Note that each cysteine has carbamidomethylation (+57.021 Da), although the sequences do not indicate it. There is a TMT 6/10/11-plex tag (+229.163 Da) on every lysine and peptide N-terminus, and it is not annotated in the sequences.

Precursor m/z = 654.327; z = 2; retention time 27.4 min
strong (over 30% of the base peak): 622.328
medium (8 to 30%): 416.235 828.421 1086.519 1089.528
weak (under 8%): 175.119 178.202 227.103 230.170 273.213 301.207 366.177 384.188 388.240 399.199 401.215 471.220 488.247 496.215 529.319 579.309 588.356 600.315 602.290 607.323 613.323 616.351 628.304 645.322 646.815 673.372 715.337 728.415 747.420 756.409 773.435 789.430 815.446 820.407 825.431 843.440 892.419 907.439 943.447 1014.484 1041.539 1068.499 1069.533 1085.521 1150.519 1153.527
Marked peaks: 175.119 -> y1+, 401.215 -> y3+, 488.247 -> y4+, 892.419 -> y8+, 301.207 -> b1+, 416.235 -> b2+, 529.319 -> b3+, 616.351 -> b4+, 673.372 -> b5+, 820.407 -> b6+, 907.439 -> b7+, 384.188 -> y3-NH3+, 471.220 -> y4-NH3+, 628.304 -> y6-CH4SO+, 715.337 -> y7-CH4SO+, 828.421 -> y8-CH4SO+, 943.447 -> y9-CH4SO+, 756.409 -> b6-CH4SO+, 843.440 -> b7-CH4SO+, 1069.533 -> b9-CH4SO+, 273.213 -> a1+, 388.240 -> a2+, 588.356 -> a4+, 622.328 -> precursor-CH4SO++, 645.322 -> precursor-H2O++, 230.170 -> intact tag
Best hit: ADLSGM[Oxidation]SPER [almost certain]
Mods: oxidation on M6; Molecular formula: C50[13C]4H91N14[15N]O20S; Monoisotopic mass: 1306.6390 Da; Backbone bonds with an ion: 8 of 9; From protein: Leukocyte elastase inhibitor (Serpinb9, O08797); Organism: Mus musculus; Residues the ladder does not order: P8-E9

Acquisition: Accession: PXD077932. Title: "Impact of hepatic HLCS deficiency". The sample derives from Mus musculus. The peptides result from digestion with trypsin. Fragmentation by HCD; spectra measured on Orbitrap Fusion Lumos.